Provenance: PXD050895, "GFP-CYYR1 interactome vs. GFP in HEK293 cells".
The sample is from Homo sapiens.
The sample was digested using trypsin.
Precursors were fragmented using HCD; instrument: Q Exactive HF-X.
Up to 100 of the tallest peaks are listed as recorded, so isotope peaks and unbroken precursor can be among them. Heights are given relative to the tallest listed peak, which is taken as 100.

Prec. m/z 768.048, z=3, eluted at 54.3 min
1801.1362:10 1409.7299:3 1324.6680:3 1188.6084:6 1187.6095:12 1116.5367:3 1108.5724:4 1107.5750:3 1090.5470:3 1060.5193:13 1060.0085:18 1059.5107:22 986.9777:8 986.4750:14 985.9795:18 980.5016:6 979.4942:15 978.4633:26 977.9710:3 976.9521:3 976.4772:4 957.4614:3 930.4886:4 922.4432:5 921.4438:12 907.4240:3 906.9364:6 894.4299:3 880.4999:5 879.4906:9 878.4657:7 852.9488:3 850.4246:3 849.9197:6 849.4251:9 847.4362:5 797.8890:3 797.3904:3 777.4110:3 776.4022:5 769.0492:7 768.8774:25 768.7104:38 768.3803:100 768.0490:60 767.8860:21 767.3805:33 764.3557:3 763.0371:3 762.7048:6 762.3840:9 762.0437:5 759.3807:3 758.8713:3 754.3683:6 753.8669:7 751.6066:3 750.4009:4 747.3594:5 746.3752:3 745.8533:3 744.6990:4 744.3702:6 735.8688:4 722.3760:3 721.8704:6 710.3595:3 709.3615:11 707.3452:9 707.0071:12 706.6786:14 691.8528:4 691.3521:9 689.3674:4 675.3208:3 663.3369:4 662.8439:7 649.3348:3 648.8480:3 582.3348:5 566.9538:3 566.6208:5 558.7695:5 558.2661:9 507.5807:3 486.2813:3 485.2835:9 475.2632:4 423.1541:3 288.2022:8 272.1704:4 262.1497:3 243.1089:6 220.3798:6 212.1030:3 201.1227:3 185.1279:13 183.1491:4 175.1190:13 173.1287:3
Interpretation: ALFGTDGIRNAAHGPDSFASAAR
Certainty: 0.99
PTMs: none
Calculated mass: 2301.1250 Da
Cleavages seen: 12 of 22
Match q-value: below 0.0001
Protein match: Nucleoside diphosphate kinase homolog 7 (NME7, Q9Y5B8)
Organism: Homo sapiens
Measured neutral mass: 2301.122 Da
Residues the ladder does not order: G7-A12, P15-D16, S17-F18, A19-A22
Explained peaks:
175.12  y1
185.13  b2
475.26  y5
558.27  y11(2+)
558.77  y11(2+) 13C
662.84  b13(2+)
691.35  b14(2+)
691.85  b14(2+) 13C
706.68  y21(3+)
707.01  y21(3+) 13C
707.35  y21(3+) 13C2
709.36  y7
710.36  y7 13C
744.37  y22(3+)
744.70  y22(3+) 13C
762.04  parent-H2O(3+)
762.38  parent-NH3(3+)
768.05  parent(3+)
768.38  parent(3+) 13C
768.71  parent(3+) 13C2
769.05  parent(3+) 13C3
797.39  b16(2+)
797.89  b16(2+) 13C
849.43  y17(2+)
849.92  y17(2+) 13C
850.42  y17(2+) 13C2
906.94  y18(2+)
921.44  y9
922.44  y9 13C
957.46  y19(2+)
978.46  y10
985.98  y20(2+)
986.48  y20(2+) 13C
986.98  y20(2+) 13C2
1059.51  y21(2+)
1060.01  y21(2+) 13C
1060.52  y21(2+) 13C2
1187.61  b12
1188.61  b12 13C
1324.67  b13